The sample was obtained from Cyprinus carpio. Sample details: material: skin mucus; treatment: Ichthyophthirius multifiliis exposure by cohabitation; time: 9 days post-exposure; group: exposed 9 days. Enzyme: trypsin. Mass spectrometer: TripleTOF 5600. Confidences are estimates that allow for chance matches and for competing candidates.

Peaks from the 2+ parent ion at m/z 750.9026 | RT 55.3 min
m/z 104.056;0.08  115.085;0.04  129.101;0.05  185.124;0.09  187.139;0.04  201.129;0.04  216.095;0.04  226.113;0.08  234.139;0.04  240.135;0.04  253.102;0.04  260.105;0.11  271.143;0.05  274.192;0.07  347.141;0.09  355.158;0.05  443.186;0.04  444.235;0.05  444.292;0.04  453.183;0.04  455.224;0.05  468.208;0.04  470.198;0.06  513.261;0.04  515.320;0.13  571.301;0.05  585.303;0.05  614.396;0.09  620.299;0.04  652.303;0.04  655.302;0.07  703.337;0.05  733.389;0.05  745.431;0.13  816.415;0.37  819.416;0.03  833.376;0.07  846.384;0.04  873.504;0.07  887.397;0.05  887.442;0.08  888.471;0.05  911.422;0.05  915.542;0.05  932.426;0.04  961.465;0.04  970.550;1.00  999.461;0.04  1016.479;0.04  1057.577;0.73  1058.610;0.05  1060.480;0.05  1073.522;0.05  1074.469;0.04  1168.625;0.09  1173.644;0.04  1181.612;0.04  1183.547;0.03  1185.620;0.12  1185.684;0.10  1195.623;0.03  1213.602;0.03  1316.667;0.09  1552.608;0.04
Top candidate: ALMQSPQMVAAVVR
Certainty: 99%
Modified residues: none | Elemental formula: C64H113N19O18S2 | Intensity explained: 51% | Measured neutral mass: 1499.791 Da | Order taken from the database: A1-L2, A11-V12, V13-R14
Explained peaks: 970.550 (y9), 1057.577 (y10), 745.431 (y7), 515.320 (y5), 1185.620 (y11), 260.105 (int. MQ), 614.396 (y6), 1316.667 (y12), 1168.625 (y11-NH3), 274.192 (y2), 873.504 (y8), 887.397 (b8), 444.235 (b4), 444.292 (y4), 216.095 (int. QS)